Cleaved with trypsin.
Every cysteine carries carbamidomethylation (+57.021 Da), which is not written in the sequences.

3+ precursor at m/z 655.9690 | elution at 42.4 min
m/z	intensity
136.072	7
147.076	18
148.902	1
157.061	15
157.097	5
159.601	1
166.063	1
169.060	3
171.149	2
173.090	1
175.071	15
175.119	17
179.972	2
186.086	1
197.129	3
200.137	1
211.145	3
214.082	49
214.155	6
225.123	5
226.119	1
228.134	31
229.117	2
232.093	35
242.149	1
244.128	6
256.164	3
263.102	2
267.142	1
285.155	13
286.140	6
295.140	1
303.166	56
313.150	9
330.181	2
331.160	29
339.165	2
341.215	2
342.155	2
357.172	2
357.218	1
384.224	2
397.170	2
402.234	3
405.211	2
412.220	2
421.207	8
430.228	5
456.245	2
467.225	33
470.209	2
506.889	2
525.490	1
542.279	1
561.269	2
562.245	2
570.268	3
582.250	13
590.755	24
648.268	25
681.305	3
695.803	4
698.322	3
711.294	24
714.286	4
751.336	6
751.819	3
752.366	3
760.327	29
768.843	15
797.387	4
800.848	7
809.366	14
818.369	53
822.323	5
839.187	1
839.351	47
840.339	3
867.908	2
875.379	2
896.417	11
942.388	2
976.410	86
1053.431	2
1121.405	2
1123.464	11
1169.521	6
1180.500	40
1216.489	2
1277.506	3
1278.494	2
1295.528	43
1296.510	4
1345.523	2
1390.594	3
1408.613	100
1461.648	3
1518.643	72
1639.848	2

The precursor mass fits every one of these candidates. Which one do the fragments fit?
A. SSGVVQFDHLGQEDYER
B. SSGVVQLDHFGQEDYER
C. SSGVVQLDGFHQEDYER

Which one? C, SSGVVQLDGFHQEDYER.

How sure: 99%
Marked peaks: 175.119 -> y1; 467.225 -> y3; 582.250 -> y4; 711.294 -> y5; 839.351 -> y6; 976.410 -> y7; 562.245 -> y8++; 1180.500 -> y9; 590.755 -> y9++; 1295.528 -> y10; 648.268 -> y10++; 1408.613 -> y11; 768.843 -> y12++; 818.369 -> y13++; 867.908 -> y14++; 896.417 -> y15++; 175.071 -> b2; 232.093 -> b3; 331.160 -> b4; 430.228 -> b5; 822.323 -> y6-NH3; 1277.506 -> y10-H2O; 1278.494 -> y10-NH3; 1390.594 -> y11-H2O; 695.803 -> y11-H2O++; 760.327 -> y12-NH3++; 809.366 -> y13-H2O++; 157.061 -> b2-H2O; 214.082 -> b3-H2O; 313.150 -> b4-H2O; 412.220 -> b5-H2O; 147.076 -> a2; 303.166 -> a4; 402.234 -> a5; 157.097 -> internal-GV; 200.137 -> internal-VQ-CO; 214.155 -> internal-QL-CO; 226.119 -> internal-SGV-H2O; 228.134 -> internal-VQ; 229.117 -> internal-LD; 242.149 -> internal-QL; 244.128 -> internal-SGV; 256.164 -> internal-GVV; 286.140 -> internal-LDG; 341.215 -> internal-VQL; 342.155 -> internal-GFH; 384.224 -> internal-GVVQ; 456.245 -> internal-VQLD